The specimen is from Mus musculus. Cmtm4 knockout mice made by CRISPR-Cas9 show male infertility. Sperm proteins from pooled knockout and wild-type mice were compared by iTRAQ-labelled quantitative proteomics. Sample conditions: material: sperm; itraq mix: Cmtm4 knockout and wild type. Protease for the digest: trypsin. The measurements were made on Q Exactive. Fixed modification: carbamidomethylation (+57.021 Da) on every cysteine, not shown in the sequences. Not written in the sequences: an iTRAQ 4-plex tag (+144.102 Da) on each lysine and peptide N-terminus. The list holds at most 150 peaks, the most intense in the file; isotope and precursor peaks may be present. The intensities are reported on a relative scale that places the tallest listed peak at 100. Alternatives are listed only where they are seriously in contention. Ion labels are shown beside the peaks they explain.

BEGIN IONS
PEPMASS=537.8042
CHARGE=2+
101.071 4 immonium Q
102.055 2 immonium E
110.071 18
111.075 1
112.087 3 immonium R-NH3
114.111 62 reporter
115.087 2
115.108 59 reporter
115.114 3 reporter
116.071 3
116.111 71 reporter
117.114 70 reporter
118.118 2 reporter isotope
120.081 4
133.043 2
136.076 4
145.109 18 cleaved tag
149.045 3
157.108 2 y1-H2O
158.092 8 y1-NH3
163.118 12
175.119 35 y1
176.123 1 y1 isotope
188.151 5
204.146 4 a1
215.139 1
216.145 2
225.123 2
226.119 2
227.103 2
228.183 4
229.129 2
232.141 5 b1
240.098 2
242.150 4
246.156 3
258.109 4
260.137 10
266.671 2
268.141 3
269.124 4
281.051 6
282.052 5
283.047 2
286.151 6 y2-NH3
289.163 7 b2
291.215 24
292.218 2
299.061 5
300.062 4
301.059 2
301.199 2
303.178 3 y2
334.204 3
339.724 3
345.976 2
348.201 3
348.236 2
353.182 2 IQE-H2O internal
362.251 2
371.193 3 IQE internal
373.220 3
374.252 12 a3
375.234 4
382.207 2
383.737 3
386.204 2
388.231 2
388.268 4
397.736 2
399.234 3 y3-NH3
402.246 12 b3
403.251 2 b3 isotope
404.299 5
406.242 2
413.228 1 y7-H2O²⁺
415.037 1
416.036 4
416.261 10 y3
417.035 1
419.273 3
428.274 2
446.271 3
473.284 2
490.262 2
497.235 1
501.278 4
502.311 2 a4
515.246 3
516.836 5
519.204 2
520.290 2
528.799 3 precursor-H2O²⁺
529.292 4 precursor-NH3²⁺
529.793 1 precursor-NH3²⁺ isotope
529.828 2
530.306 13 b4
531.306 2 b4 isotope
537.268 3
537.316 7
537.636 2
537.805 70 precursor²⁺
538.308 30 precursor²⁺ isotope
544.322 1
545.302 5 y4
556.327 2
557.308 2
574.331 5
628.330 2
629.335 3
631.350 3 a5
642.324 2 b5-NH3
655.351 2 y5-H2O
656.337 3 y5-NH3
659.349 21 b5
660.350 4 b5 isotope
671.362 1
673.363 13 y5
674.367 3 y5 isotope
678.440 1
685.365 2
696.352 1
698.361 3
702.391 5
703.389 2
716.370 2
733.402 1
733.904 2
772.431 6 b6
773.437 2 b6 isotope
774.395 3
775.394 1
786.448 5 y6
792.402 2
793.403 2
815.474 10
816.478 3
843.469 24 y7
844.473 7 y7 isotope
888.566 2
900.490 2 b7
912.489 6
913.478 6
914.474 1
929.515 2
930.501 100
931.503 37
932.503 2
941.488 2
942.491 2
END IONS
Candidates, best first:
1) SGIQELQR | 0.99
Mods: only the fixed ones | Elemental formula: C42[13C]3H79N14[15N]O15 | Monoisotopic mass: 1073.5951 Da | Bond coverage: 7 of 7 | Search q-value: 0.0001 | Taxon: Mus musculus | Order not fixed by the main ion series: none